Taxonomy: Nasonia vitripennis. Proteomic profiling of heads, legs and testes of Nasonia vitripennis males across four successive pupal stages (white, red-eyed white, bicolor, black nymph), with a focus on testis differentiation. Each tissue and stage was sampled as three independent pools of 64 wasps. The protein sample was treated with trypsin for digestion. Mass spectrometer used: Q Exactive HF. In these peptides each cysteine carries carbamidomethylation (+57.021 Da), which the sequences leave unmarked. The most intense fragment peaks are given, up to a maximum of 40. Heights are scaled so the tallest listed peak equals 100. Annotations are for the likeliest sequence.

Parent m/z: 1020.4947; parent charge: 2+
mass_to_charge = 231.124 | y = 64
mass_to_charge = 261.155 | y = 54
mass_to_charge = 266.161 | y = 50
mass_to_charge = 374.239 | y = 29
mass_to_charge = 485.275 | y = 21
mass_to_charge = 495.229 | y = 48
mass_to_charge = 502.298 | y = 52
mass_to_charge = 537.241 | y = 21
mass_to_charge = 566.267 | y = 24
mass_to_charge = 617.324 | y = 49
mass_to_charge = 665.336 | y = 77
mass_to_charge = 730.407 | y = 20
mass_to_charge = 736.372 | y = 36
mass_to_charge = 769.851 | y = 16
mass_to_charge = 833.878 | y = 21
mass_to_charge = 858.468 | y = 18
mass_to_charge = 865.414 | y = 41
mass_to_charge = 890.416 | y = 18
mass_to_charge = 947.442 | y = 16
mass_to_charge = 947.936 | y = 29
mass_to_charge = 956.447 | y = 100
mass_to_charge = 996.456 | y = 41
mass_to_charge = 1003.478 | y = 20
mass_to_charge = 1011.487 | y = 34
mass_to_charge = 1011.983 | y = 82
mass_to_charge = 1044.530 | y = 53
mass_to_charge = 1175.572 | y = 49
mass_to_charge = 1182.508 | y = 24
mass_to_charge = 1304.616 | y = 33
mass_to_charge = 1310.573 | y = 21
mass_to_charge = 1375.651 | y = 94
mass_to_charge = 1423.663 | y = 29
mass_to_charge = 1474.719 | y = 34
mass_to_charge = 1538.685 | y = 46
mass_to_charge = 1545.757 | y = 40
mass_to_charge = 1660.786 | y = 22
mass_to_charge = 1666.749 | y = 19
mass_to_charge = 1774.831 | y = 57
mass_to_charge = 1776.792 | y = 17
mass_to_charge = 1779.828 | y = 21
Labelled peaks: y2+ = 261.155, y3+ = 374.239, y4+ = 502.298, y5+ = 617.324, y6+ = 730.407, y7+ = 858.468, y9+ = 1044.530, y10+ = 1175.572, y11+ = 1304.616, y12+ = 1375.651, y13+ = 1474.719, y14+ = 1545.757, y15+ = 1660.786, y16+ = 1774.831, y17++ = 956.447, b2+ = 266.161, b4+ = 495.229, b5+ = 566.267, b6+ = 665.336, b7+ = 736.372, b8+ = 865.414, b9+ = 996.456, b12+ = 1310.573, b13+ = 1423.663, b14+ = 1538.685, b14++ = 769.851, b15+ = 1666.749, b15++ = 833.878, b16+ = 1779.828, b16++ = 890.416, b17++ = 947.442, y4-NH3+ = 485.275, y17-NH3++ = 947.936, precursor-H2O++ = 1011.487, precursor-NH3++ = 1011.983
Candidates, best first:
  KHNDAVAEMGEQIDQLNK, probability 0.99
Elemental formula: C84H138N26O31S | Theoretical neutral mass: 2038.9742 Da | Bond coverage: 16 of 17 | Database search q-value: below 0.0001 | Order taken from the database: G10-E11